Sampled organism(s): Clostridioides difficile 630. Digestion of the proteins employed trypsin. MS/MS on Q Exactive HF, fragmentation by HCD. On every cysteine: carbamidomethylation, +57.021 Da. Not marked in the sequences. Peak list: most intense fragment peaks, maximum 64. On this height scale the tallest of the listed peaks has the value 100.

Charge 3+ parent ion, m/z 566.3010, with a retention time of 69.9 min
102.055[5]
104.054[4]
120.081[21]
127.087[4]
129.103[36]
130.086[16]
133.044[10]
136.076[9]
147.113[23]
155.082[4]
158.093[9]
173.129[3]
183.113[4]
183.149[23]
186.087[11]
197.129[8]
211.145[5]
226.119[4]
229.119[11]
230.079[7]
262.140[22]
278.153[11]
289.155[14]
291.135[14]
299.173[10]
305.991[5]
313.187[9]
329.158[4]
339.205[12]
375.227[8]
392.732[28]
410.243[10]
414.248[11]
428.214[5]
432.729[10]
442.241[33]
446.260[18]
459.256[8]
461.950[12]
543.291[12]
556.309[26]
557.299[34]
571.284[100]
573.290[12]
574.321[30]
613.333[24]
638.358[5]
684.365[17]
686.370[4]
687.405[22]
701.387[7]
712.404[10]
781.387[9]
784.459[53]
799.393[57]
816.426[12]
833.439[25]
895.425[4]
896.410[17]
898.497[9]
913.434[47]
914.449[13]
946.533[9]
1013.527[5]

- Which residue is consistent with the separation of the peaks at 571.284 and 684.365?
  The gap equals 113.081 and corresponds to leucine or isoleucine (L/I), which has a residue mass of 113.084.

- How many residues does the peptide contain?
  The peptide is 15 residues long.

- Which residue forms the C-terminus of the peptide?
  Lysine, K.

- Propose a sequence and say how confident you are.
  RDGIEIDNPIQALDK [99%]

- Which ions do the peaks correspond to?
  102.055  immonium E
129.103  y1-H2O
130.086  y1-NH3
147.113  y1
183.149  internal PI-CO
211.145  internal PI
229.119  internal ID
230.079  internal DN
262.140  y2
313.187  internal IQA
329.158  b3
339.205  internal PIQ
375.227  y3
392.732  y7++
410.243  internal PIQA
414.248  a4
428.214  internal QALD
442.241  b4
446.260  y4
543.291  a5
556.309  y5-H2O
557.299  y5-NH3
571.284  b5
574.321  y5
684.365  b6
687.405  y6
781.387  b7-H2O
784.459  y7
799.393  b7
895.425  b8-H2O
896.410  b8-NH3
898.497  y8
913.434  b8
1013.527  y9

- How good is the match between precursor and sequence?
  The calculated m/z is 566.3003, so the error is +1.2 ppm.

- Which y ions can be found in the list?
  y1, y2, y3, y4, y5, y6, y7, y8 and y9.

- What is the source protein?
  Sirohydrochlorin cobaltochelatase (cbiK, Q180S2), residues 54 to 68.

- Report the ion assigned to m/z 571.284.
  At m/z 571.284: b5, corresponding to the first 5 residues (RDGIE), charge 1+.